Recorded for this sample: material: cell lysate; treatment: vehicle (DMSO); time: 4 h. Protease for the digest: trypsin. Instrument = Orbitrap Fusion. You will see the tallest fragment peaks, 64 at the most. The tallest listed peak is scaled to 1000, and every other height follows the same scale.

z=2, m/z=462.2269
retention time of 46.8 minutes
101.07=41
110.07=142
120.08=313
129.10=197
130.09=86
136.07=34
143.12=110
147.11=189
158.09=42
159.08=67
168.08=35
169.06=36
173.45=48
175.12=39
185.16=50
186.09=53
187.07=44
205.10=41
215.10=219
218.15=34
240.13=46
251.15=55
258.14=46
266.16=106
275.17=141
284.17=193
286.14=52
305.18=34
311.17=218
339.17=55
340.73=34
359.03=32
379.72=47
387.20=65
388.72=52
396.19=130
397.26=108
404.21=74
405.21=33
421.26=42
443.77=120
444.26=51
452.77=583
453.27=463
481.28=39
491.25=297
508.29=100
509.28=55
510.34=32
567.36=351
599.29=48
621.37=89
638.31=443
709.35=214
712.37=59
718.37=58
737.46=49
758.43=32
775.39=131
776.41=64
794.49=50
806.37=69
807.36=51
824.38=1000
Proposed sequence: VN(+0.98)AFSEGAK, 0.99
Theoretical neutral mass: 922.4396 Da | Mass error: -0.4 ppm | Measured neutral mass: 922.439 Da | Residues the ladder does not order: none
Interpreted peaks:
147.11	y1
218.15	y2
275.17	y3
404.21	y4
491.25	y5
638.31	y6
709.35	y7
824.38	y8
215.10	b2
286.14	b3
129.10	y1-H2O
130.09	y1-NH3
806.37	y8-H2O
807.36	y8-NH3
258.14	a3
159.08	internal N(+0.98)A-CO
187.07	internal N(+0.98)A
120.08	immonium F